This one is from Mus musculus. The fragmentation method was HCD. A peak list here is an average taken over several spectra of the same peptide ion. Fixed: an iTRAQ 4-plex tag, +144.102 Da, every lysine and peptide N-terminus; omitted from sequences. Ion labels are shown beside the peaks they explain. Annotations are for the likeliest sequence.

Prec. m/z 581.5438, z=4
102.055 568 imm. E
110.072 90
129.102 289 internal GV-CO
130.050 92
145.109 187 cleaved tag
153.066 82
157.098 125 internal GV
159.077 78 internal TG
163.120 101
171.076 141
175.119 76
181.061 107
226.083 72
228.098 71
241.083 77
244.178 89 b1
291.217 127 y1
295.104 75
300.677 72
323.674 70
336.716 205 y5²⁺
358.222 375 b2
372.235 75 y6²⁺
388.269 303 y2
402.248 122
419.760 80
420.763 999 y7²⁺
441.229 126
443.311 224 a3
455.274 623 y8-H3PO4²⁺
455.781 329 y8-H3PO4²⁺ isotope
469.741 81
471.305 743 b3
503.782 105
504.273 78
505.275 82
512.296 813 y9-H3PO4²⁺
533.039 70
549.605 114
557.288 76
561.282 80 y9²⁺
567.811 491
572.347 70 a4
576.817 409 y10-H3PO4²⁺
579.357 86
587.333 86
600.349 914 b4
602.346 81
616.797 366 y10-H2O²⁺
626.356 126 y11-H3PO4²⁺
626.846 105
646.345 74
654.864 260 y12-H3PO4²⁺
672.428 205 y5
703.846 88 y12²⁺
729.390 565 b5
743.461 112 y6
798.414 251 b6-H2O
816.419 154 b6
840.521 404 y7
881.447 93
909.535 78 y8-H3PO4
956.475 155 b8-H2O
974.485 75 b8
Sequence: VNLEESTGVENS(ph)PAGARPK (confidence 0.99)
Mods: phosphorylation on S12
Monoisotopic mass: 2322.1460 Da
Intensity explained: 77%
Cleavages seen: 14 of 18
Protein match: Sec1 family domain-containing protein 1 (Scfd1, Q8BRF7)
Location: 289-307
Order not shown by the fragments: V9-E10, N11-S12, G15-R17